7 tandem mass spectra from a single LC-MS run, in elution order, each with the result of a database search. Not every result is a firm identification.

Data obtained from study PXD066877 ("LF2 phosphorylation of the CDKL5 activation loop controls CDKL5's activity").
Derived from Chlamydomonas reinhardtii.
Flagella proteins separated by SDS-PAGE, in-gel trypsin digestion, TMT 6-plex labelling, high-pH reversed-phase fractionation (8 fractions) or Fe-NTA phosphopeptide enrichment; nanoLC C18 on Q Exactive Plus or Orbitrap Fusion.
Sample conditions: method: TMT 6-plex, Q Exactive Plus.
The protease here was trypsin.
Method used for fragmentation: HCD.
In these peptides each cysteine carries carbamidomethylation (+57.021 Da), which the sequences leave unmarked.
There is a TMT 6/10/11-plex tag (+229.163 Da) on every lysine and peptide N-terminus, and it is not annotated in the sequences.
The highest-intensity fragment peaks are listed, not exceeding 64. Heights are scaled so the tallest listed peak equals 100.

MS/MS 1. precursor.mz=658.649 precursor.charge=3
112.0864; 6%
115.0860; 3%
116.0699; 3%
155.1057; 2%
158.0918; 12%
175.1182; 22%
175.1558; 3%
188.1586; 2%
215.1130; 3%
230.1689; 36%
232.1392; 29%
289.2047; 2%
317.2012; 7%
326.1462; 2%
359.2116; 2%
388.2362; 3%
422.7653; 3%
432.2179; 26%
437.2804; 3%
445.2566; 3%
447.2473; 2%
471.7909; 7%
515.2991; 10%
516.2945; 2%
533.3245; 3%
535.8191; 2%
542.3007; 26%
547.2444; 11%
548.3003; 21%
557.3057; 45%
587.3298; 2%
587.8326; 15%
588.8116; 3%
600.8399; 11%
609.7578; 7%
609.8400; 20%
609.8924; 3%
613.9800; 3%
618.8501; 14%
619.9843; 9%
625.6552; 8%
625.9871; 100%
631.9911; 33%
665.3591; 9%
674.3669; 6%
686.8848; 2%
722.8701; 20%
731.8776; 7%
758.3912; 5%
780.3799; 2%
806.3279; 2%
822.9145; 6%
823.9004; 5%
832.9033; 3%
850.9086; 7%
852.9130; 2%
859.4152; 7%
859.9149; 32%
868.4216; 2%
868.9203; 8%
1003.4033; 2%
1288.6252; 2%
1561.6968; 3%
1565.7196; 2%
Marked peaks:
- 175.1182: y1
- 232.1392: y2
- 432.2179: y4
- 547.2444: y5
- 806.3279: y8
- 317.2012: b1
- 388.2362: b2
- 445.2566: b3
- 516.2945: b4
- 437.2804: b5++
- 158.0918: y1-NH3
- 215.1130: y2-NH3
- 1003.4033: y10-H3PO4
- 780.3799: y14-H3PO4++
- 471.7909: b6-H3PO4++
- 535.8191: b7-H3PO4++
- 665.3591: b10-H3PO4++
- 722.8701: b11-H3PO4++
- 758.3912: b12-H3PO4++
- 822.9145: b13-H3PO4++
- 289.2047: a1
- 625.9871: prec-H3PO4+++
- 112.0864: imm. R-NH3
- 230.1689: whole tag
Peptide call: SAGAKS(ph)QSGDDAEGR
P(correct): 99%
Other candidates: none
Elemental formula: C70[13C]8H131N22[15N]2O33P; Cleavages seen: 10 of 14; Organism: Chlamydomonas reinhardtii

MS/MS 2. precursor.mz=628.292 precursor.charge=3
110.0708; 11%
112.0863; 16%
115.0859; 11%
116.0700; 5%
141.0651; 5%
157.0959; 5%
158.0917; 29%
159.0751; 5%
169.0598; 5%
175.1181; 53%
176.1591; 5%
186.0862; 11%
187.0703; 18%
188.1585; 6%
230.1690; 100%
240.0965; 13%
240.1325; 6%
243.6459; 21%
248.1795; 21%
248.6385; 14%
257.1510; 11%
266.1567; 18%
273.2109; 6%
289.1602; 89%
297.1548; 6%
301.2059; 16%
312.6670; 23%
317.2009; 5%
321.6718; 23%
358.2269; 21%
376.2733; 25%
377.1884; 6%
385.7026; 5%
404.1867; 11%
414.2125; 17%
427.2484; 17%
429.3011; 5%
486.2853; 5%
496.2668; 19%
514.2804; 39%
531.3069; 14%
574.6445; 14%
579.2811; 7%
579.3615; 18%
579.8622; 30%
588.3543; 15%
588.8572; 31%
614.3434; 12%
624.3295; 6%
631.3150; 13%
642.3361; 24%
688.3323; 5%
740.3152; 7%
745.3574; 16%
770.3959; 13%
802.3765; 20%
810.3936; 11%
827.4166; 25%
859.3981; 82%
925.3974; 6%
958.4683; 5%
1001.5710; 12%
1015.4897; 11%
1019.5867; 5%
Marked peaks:
- 175.1181: y1
- 289.1602: y3
- 404.1867: y4
- 631.3150: y7
- 688.3323: y8
- 745.3574: y9
- 802.3765: y10
- 859.3981: y11
- 958.4683: y12
- 1015.4897: y13
- 301.2059: b1
- 358.2269: b2
- 740.3152: b5
- 925.3974: b7
- 158.0917: y1-NH3
- 427.2484: b3-H3PO4
- 514.2804: b4-H3PO4
- 642.3361: b5-H3PO4
- 770.3959: b6-H3PO4
- 827.4166: b7-H3PO4
- 273.2109: a1
- 157.0959: internal-GV
- 186.0862: internal-QG
- 112.0863: imm. R-NH3
- 230.1690: whole tag
Peptide call: AGS(ph)SQQGVGGGGGGLDGGR
P(correct): 80%
Other candidates: AGSS(ph)QQGVGGGGGGLDGGR (prob. 20%)
Localization is not certain.
Organism: Chlamydomonas reinhardtii

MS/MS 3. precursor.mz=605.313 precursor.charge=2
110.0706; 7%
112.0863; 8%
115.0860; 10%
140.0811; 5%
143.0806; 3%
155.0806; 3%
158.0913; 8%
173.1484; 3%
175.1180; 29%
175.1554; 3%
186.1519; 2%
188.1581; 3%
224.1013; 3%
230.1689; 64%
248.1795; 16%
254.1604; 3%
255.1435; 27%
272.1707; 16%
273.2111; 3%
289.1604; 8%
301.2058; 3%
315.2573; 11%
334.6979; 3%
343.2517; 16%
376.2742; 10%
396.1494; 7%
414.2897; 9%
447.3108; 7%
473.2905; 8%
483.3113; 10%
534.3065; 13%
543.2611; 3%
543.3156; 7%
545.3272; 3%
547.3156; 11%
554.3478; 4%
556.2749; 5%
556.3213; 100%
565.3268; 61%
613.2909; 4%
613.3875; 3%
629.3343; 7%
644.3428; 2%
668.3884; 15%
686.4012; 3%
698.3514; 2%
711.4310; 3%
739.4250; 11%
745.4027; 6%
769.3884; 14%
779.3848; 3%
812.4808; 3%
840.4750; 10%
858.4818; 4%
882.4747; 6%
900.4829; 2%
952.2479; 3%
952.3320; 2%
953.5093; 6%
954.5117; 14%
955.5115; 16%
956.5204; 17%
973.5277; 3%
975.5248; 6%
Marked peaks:
- 175.1180: y1
- 272.1707: y2
- 629.3343: y6
- 343.2517: b1
- 414.2897: b2
- 158.0913: y1-NH3
- 254.1604: y2-H2O
- 255.1435: y2-NH3
- 698.3514: y7-H3PO4
- 769.3884: y8-H3PO4
- 483.3113: b3-H3PO4
- 554.3478: b4-H3PO4
- 668.3884: b5-H3PO4
- 739.4250: b6-H3PO4
- 840.4750: b7-H3PO4
- 315.2573: a1
- 556.3213: prec-H3PO4++
- 112.0863: imm. R-NH3
- 230.1689: whole tag
Peptide call: LAS(ph)ANATPR
P(correct): 99%
Other candidates: none
Elemental formula: C45[13C]4H86N14[15N]O18P; Cleavages seen: 5 of 8; Organism: Chlamydomonas reinhardtii

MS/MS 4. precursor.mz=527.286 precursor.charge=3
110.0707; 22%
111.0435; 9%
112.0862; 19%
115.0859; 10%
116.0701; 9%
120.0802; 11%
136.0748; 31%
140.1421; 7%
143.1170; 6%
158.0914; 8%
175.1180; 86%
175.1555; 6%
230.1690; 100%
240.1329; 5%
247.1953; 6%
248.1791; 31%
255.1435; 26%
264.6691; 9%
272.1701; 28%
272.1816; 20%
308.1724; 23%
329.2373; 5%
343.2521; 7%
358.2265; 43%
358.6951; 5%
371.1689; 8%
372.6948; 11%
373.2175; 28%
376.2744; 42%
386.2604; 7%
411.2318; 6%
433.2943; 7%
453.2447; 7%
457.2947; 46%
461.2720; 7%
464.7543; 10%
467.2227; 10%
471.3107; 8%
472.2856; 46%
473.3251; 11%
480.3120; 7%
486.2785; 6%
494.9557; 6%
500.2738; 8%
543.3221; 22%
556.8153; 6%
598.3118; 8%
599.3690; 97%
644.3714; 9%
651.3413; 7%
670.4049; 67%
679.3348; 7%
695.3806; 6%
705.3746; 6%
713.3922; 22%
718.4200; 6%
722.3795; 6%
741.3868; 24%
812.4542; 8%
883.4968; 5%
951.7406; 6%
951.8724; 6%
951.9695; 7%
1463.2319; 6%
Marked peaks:
- 175.1180: y1
- 272.1701: y2
- 373.2175: y3
- 472.2856: y4
- 543.3221: y5
- 644.3714: y6
- 358.2265: b1
- 457.2947: b2
- 599.3690: b4
- 670.4049: b5
- 158.0914: y1-NH3
- 255.1435: y2-NH3
- 713.3922: y7-H3PO4
- 812.4542: y8-H3PO4
- 883.4968: y9-H3PO4
- 112.0862: imm. R-NH3
- 230.1690: whole tag
Peptide call: QVAAAVS(ph)TAVTPR
P(correct): 95%
Other candidates: none
Elemental formula: C62[13C]4H116N18[15N]O23P; Cleavages seen: 10 of 12; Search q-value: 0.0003; Organism: Chlamydomonas reinhardtii

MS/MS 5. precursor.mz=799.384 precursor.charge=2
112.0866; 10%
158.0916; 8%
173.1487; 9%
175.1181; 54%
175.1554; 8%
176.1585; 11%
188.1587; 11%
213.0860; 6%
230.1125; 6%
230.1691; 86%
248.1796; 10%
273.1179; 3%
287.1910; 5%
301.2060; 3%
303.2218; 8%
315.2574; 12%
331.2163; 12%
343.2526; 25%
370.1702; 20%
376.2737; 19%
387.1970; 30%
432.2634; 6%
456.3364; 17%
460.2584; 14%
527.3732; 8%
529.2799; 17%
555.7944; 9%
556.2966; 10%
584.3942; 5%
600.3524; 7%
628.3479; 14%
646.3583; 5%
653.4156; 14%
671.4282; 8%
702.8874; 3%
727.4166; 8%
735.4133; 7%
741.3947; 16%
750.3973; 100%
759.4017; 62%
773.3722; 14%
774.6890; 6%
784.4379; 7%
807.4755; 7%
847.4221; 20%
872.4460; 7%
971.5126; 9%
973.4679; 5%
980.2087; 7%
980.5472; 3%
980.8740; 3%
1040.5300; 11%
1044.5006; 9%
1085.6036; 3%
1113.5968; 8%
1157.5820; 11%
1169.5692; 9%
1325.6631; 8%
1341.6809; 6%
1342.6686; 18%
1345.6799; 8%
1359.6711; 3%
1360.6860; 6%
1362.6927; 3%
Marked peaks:
- 175.1181: y1
- 387.1970: y3
- 773.3722: y7
- 872.4460: y8
- 971.5126: y9
- 331.2163: b1
- 460.2584: b2
- 158.0916: y1-NH3
- 273.1179: y2-NH3
- 370.1702: y3-NH3
- 1040.5300: y10-H3PO4
- 1169.5692: y11-H3PO4
- 529.2799: b3-H3PO4
- 628.3479: b4-H3PO4
- 727.4166: b5-H3PO4
- 784.4379: b6-H3PO4
- 1113.5968: b9-H3PO4
- 1325.6631: b11-H3PO4
- 303.2218: a1
- 432.2634: a2
- 750.3973: prec-H3PO4++
- 213.0860: internal-PD
- 112.0866: imm. R-NH3
- 230.1691: whole tag
Peptide call: TES(ph)VVGLSEPDR
P(correct): 99%
Other candidates: none
Elemental formula: C61[13C]4H110N16[15N]O27P; Cleavages seen: 7 of 11; Organism: Chlamydomonas reinhardtii

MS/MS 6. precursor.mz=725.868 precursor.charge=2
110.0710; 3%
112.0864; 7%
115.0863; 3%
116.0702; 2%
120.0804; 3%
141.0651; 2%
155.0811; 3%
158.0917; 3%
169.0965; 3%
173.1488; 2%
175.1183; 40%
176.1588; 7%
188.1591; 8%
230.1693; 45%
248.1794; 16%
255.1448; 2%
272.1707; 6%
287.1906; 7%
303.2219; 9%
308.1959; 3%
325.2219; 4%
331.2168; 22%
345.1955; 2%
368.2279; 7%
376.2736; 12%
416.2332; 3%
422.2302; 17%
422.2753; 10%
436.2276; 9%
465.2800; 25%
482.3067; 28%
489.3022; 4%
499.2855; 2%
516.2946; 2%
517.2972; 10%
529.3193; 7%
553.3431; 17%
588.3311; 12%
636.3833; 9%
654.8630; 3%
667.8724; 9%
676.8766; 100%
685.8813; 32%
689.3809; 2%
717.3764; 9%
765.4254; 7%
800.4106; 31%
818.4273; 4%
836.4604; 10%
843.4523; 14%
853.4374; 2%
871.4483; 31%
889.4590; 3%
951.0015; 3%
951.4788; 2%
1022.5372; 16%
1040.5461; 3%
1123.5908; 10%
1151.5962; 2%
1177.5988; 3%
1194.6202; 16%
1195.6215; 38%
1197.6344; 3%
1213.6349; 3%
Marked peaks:
- 175.1183: y1
- 482.3067: y4
- 553.3431: y5
- 331.2168: b1
- 517.2972: b2
- 588.3311: b3
- 717.3764: b4
- 158.0917: y1-NH3
- 368.2279: y3-NH3
- 465.2800: y4-NH3
- 636.3833: y6-H3PO4
- 765.4254: y7-H3PO4
- 836.4604: y8-H3PO4
- 1022.5372: y9-H3PO4
- 499.2855: b2-H2O
- 800.4106: b5-H3PO4
- 871.4483: b6-H3PO4
- 303.2219: a1
- 489.3022: a2
- 689.3809: a4
- 676.8766: prec-H3PO4++
- 169.0965: internal-AP
- 308.1959: internal-PPL
- 112.0864: imm. R-NH3
- 230.1693: whole tag
Peptide call: TWAET(ph)APPLR
P(correct): 99%
Other candidates: none
Elemental formula: C60[13C]4H101N15[15N]O20P; Cleavages seen: 7 of 9; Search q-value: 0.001; Organism: Chlamydomonas reinhardtii

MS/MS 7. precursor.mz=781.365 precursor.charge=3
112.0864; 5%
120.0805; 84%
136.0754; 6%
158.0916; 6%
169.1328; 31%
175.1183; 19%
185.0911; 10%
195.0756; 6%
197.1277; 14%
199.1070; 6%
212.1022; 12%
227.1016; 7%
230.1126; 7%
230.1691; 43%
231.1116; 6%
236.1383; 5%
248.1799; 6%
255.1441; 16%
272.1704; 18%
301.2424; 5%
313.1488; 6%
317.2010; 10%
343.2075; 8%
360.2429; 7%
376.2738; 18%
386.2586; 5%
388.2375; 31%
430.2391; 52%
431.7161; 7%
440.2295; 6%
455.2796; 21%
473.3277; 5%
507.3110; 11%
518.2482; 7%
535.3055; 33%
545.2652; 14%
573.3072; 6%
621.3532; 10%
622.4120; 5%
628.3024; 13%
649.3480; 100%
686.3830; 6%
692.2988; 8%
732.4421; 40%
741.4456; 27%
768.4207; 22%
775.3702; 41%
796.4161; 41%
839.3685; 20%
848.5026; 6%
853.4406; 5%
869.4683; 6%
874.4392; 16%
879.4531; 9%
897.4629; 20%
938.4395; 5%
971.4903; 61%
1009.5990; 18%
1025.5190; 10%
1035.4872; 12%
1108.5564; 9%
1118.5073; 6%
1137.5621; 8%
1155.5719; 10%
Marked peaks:
- 175.1183: y1
- 272.1704: y2
- 343.2075: y3
- 430.2391: y4
- 545.2652: y5
- 692.2988: y6
- 839.3685: y7
- 938.4395: y8
- 1035.4872: y9
- 518.2482: y9++
- 317.2010: b1
- 388.2375: b2
- 535.3055: b3
- 649.3480: b4
- 796.4161: b5
- 897.4629: b6
- 1025.5190: b7
- 158.0916: y1-NH3
- 255.1441: y2-NH3
- 628.3024: y6-CH4SO
- 775.3702: y7-CH4SO
- 874.4392: y8-CH4SO
- 971.4903: y9-CH4SO
- 879.4531: b6-H2O
- 1108.5564: b8-H2O
- 360.2429: a2
- 507.3110: a3
- 621.3532: a4
- 768.4207: a5
- 869.4683: a6
- 169.1328: internal-PV-CO
- 197.1277: internal-PV
- 212.1022: internal-TQ-H2O
- 230.1126: internal-TQ
- 112.0864: imm. R-NH3
- 120.0805: imm. F
- 230.1691: whole tag
Peptide call: SAFNFTQTT(ph)PVFM(ox)DSAPR
P(correct): 85%
Other candidates: SAFNFTQT(ph)TPVFM(ox)DSAPR (prob. 15%)
Localization is not certain.
Elemental formula: C98[13C]4H154N24[15N]O34PS; Cleavages seen: 16 of 17; Organism: Chlamydomonas reinhardtii